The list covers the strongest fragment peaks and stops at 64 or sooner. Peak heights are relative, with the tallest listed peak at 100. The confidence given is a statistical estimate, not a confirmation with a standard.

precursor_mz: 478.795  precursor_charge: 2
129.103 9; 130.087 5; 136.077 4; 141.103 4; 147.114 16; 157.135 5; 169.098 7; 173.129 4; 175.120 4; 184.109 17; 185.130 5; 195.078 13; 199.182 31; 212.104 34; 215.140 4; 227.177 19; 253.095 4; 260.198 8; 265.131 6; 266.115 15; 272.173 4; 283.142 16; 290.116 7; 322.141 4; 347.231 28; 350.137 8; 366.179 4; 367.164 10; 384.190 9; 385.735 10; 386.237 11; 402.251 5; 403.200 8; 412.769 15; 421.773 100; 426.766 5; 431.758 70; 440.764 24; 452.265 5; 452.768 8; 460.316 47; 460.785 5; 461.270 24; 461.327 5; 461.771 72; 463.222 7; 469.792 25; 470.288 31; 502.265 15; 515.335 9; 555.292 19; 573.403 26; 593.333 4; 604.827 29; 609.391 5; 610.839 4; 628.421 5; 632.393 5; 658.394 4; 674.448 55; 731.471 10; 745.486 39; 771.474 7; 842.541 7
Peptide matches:
1) NPATLLSLK (prob. 99%)
PTMs: none; Monoisotopic mass: 955.5702 Da; Cleavages seen: 8 of 8; Residues the ladder does not order: none
Fragment matches: 129.10 = y1-H2O, 130.09 = y1-NH3, 141.10 = int. PA-CO, 147.11 = y1, 169.10 = int. PA, 184.11 = a2, 195.08 = b2-NH3, 199.18 = int. LL-CO, 212.10 = b2, 215.14 = int. TL, 227.18 = int. LL, 260.20 = y2, 265.13 = b3-H2O, 266.12 = b3-NH3, 283.14 = b3, 347.23 = y3, 366.18 = b4-H2O, 367.16 = b4-NH3, 384.19 = b4, 412.77 = y8-H2O^2, 421.77 = y8^2, 460.32 = y4, 469.79 = parent-H2O^2, 573.40 = y5, 593.33 = b6-NH3, 674.45 = y6, 745.49 = y7, 842.54 = y8

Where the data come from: The sample material stems from Homo sapiens. Fragmentation | HCD.